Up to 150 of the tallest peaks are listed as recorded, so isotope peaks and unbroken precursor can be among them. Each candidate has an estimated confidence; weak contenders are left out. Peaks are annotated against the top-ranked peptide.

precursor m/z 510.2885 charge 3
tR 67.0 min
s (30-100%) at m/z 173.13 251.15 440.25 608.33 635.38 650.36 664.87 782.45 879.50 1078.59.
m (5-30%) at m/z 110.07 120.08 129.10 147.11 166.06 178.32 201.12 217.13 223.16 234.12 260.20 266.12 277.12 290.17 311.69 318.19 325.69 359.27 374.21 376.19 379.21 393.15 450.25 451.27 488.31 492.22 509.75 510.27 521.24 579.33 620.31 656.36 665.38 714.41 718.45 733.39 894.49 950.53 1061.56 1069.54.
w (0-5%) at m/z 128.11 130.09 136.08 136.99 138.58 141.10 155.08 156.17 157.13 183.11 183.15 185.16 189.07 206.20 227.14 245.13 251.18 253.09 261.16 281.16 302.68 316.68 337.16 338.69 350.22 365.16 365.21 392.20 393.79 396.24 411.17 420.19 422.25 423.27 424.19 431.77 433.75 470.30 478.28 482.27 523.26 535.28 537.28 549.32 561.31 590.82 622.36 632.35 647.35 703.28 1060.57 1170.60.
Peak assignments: immonium H at 110.07, immonium F at 120.08, y1-H2O at 129.10, y1-NH3 at 130.09, y1 at 147.11, a2 at 173.13, b2-H2O at 183.11, b2 at 201.12, b4-H2O++ at 217.13, IH-CO internal at 223.16, PF internal at 245.13, IH internal at 251.15, y2 at 260.20, HQ internal at 266.12, FE internal at 277.12, b5-H2O++ at 281.16, b5++ at 290.17, b6-H2O++ at 316.68, y5++ at 318.19, b6++ at 325.69, HQA internal at 337.16, VIH internal at 350.22, y3 at 359.27, b7-H2O++ at 365.21, b7++ at 374.21, FEV internal at 376.19, IHQ internal at 379.21, PFF internal at 392.20, a4 at 423.27, FFE internal at 424.19, y7++ at 440.25, IHQA internal at 450.25, b4 at 451.27, y4-H2O at 470.30, VIHQ internal at 478.28, y4 at 488.31, PFFE internal at 521.24, FFEV internal at 523.26, b5-H2O at 561.31, b5 at 579.33, y10++ at 608.33, PFFEV internal at 620.31, b6-H2O at 632.35, y5 at 635.38, b6 at 650.36, y11-NH3++ at 656.36, y11++ at 664.87, y11++ iso1 at 665.38, y12++ at 714.41, PFFEVI internal at 733.39, y6 at 782.45, y7 at 879.50, b8 at 894.49, y8 at 950.53, y9 at 1078.59, b10 at 1170.60
Best candidate: TVIHQAPFFEVIK
Chance of being right: 99%
Mods: none; Error: -0.8 ppm; Share of listed intensity explained: 82%; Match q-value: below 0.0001; Order taken from the database: none

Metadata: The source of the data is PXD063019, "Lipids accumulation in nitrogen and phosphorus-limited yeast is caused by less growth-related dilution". Species listed for the study: Yarrowia lipolytica and Rhodotorula toruloides. Sample conditions: strain: IFO0880; material: cells; method: label-free data-dependent acquisition, Orbitrap Fusion Lumos. Enzyme used for proteolysis: trypsin. Spectra were acquired by HCD fragmentation.